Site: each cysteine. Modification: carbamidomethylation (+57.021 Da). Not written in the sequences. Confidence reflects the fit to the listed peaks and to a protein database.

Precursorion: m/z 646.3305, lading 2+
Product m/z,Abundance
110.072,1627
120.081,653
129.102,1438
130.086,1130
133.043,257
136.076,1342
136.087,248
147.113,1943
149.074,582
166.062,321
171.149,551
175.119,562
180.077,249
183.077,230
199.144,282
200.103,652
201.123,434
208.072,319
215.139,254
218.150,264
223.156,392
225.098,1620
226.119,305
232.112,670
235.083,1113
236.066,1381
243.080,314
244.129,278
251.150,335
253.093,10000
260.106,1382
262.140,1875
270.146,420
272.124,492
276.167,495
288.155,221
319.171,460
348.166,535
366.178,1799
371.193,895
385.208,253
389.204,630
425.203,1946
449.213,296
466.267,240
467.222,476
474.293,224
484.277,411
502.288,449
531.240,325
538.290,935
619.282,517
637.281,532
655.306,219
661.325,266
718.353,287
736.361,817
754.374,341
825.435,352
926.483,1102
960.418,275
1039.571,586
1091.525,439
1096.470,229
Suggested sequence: DHITSTVIYDK (confident)
Modifications: none | Calculated monoisotopic mass: 1290.6456 Da | Explained intensity: 68% | Cleavages seen: 8 of 10 | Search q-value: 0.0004 | From protein: Nucleolar protein 11 (LOC118272354, A0A9R0EMV1) | Protein's organism: Spodoptera frugiperda | Observed mass: 1290.646 Da | Order taken from the database: D1-H2, S5-T6
Peak identities: 110.072 -> imm(H), 129.102 -> y1-H2O, 130.086 -> y1-NH3, 136.076 -> imm(Y), 147.113 -> y1, 201.123 -> int TV, 215.139 -> int IT, 223.156 -> int HI-CO, 225.098 -> a2, 235.083 -> b2-H2O, 244.129 -> y2-H2O, 251.150 -> int HI, 253.093 -> b2, 262.140 -> y2, 270.146 -> int STV-H2O, 288.155 -> int STV, 348.166 -> b3-H2O, 366.178 -> b3, 389.204 -> int TSTV, 425.203 -> y3, 449.213 -> b4-H2O, 467.222 -> b4, 538.290 -> y4, 655.306 -> b6, 736.361 -> b7-H2O, 754.374 -> b7, 825.435 -> y7, 926.483 -> y8, 1039.571 -> y9

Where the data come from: Species listed for the study: Spodoptera frugiperda and Trichoplusia ni. Peptides were generated by digestion with trypsin. The peak lists were processed by MaxQuant, which moves fragments of known charge to their 1+ m/z.